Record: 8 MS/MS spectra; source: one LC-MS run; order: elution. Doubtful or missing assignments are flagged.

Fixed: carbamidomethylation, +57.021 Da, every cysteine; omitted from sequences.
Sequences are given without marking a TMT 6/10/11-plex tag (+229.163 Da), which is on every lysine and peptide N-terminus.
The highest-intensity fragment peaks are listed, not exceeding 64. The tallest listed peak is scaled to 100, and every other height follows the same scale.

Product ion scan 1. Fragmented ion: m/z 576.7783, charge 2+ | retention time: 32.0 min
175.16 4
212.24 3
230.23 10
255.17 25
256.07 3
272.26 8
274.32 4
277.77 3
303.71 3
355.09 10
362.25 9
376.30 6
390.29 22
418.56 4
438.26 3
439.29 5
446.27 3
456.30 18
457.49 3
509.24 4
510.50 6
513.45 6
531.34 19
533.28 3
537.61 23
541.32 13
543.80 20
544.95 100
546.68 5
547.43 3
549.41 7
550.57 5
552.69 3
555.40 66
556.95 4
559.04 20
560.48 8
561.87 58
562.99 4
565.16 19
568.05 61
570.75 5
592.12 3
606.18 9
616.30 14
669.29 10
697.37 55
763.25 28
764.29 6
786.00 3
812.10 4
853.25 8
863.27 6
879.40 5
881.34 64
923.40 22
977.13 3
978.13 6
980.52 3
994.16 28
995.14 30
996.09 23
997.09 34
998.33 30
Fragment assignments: y1 = 175.16, y2 = 272.26, y4 = 456.30, y5 = 616.30, y6 = 763.25, b1 = 390.29, b3 = 697.37, b5 = 881.34, y2-NH3 = 255.17, y4-H2O = 438.26, y4-NH3 = 439.29, b5-H2O = 863.27, a1 = 362.25, a2 = 509.24, a3 = 669.29, parent-H2O²⁺ = 568.05, y4 iso1 = 457.49, y6 iso1 = 764.29
Interpretation: CFCPSPR
Certainty: 98%
Also possible: nothing close
Taxon: Homo sapiens
Stretches of unproven order: P4-S5

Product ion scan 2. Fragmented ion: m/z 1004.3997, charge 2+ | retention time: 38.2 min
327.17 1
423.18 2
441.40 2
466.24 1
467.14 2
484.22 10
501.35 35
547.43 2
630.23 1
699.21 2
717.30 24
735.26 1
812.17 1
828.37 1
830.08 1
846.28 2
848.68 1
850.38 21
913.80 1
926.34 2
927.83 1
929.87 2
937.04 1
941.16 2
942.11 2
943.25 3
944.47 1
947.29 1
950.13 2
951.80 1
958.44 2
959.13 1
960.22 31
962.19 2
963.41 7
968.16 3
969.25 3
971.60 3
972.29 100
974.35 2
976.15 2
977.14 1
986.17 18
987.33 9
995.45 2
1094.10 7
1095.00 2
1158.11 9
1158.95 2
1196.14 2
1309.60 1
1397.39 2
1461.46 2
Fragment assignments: y9 = 1158.11, b3 = 547.43, b6 = 850.38, b5-H2O = 717.30, y9 iso1 = 1158.95
Interpretation: TSEGMDGCELM[+15.9949]CCGR
Certainty: 90%
Also possible: nothing close
Stretches of unproven order: T1-E3, G4-D6, G7-R15

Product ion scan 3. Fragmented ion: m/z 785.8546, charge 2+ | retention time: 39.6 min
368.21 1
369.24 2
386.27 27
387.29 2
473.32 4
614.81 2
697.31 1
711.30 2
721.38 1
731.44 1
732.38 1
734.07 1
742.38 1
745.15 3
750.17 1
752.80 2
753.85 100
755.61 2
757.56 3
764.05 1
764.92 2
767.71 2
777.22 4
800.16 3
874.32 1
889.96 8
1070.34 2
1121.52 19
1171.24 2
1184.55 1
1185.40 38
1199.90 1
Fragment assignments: y3 = 386.27, b7 = 1185.40, y3 iso1 = 387.29
Interpretation: CM[+15.9949]CPLYDPNR
Certainty: 90%
Also possible: nothing close
Taxon: Homo sapiens
Stretches of unproven order: C1-D7, P8-R10

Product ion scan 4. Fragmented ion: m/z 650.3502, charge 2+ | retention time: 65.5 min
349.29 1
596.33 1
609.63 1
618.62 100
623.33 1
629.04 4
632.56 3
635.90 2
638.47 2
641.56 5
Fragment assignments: parent-H2O²⁺ = 641.56
Interpretation: FM[+15.9949]VSTAVGSR
Certainty: 60%
Also possible: another sequence or form [40%]

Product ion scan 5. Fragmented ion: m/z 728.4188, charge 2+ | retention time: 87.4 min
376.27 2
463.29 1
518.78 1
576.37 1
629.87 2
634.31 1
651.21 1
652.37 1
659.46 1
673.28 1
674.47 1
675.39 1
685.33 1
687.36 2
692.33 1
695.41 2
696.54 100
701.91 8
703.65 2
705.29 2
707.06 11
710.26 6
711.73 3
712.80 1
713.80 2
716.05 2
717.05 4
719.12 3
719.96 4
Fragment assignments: none
Interpretation: ATTMM[+15.9949]VLSK
Certainty: 80%
Also possible: ATTM[+15.9949]MVLSK [10%]
The peaks do not settle the modification site.
Taxon: Homo sapiens

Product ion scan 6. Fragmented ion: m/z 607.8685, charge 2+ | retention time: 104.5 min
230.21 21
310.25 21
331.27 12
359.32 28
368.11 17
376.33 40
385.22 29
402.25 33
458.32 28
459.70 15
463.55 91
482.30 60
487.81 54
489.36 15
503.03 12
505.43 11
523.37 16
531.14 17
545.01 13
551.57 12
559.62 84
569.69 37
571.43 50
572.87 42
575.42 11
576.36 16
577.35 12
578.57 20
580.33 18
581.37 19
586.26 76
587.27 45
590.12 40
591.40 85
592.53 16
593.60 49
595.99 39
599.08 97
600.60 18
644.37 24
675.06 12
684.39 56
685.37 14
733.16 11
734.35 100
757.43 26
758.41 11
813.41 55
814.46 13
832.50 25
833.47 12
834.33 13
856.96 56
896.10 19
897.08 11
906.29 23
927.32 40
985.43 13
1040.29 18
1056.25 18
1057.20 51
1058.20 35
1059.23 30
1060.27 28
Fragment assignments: y3 = 402.25, y4 = 531.14, y5 = 644.37, y6 = 757.43, b1 = 359.32, b2 = 458.32, b3 = 571.43, b4 = 684.39, b5 = 813.41, b6 = 927.32, y3-NH3 = 385.22, a1 = 331.27, parent-H2O²⁺ = 599.08, b4 iso1 = 685.37, y6 iso1 = 758.41, b5 iso1 = 814.46
Interpretation: EVILENIR
Certainty: 80%
Also possible: EVLLENLR [20%]
Mass alone cannot separate the I and L versions.

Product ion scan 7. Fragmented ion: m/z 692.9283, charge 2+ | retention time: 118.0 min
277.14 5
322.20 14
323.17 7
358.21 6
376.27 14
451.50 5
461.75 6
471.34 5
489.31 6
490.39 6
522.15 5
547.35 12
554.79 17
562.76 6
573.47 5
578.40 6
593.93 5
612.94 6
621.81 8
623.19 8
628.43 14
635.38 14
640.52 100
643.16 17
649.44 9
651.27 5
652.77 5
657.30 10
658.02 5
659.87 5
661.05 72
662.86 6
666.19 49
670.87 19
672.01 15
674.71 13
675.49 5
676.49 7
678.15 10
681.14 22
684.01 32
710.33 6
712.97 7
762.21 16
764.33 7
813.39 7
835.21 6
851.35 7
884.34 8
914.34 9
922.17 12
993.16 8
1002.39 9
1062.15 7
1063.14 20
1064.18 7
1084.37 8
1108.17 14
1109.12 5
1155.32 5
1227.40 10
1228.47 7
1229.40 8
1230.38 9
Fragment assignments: y8 = 813.39, y9 = 914.34, b2 = 358.21, b3 = 471.34, b5 = 643.16, b7 = 884.34, parent-H2O²⁺ = 684.01
Interpretation: AGLTALQLAAAR
Certainty: 90%
Also possible: nothing close
Taxon: Homo sapiens
Stretches of unproven order: A1-G2, L6-Q7, L8-R12

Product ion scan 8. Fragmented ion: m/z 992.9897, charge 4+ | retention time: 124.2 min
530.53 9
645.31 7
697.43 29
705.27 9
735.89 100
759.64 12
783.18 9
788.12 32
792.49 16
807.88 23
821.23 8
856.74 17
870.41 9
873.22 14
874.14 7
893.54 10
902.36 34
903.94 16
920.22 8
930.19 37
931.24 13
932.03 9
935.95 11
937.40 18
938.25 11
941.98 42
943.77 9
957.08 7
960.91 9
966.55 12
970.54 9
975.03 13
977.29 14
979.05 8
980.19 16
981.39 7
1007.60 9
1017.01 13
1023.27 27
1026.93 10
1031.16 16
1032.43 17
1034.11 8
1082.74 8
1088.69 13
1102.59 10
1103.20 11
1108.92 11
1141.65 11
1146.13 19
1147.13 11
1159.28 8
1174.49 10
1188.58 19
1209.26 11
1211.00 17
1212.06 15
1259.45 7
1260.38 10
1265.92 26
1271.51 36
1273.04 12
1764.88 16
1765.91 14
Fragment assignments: y6 = 705.27, y8 = 873.22, y9 = 930.19, y11 = 1159.28, y21³⁺ = 903.94, y22³⁺ = 941.98, y24³⁺ = 1023.27, b6 = 902.36, b8 = 1146.13, b9 = 1260.38, b15³⁺ = 792.49, b16³⁺ = 821.23, b17³⁺ = 870.41, b19³⁺ = 937.40, b26³⁺ = 1174.49, y23³⁺ or b20³⁺ = 980.19, b7 or y10 = 1031.16, y8 iso1 = 874.14, y9 iso1 = 931.24, b8 iso1 = 1147.13
Interpretation: DEALEDEDNKKDDGISFSNQTGPAWAGSER
Certainty: 99%
Also possible: nothing close
Taxon: Homo sapiens
Stretches of unproven order: D1-D6, E7-D8, K10-I15, S18-N19, Q20-T21, P23-A24, W25-A26, G27-R30

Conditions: The origin of the sample is Homo sapiens. Sample conditions: run type: fraction series; material: hiPSC-derived pancreatic endocrine cells and adult pancreatic islets (mixed in TMT pool); extract: basic pH reversed-phase peptide fraction. Digested with trypsin. The spectra come from Orbitrap Fusion, and fragmentation was by CID. Fragments were measured at unit resolution, so match them within 0.5 m/z.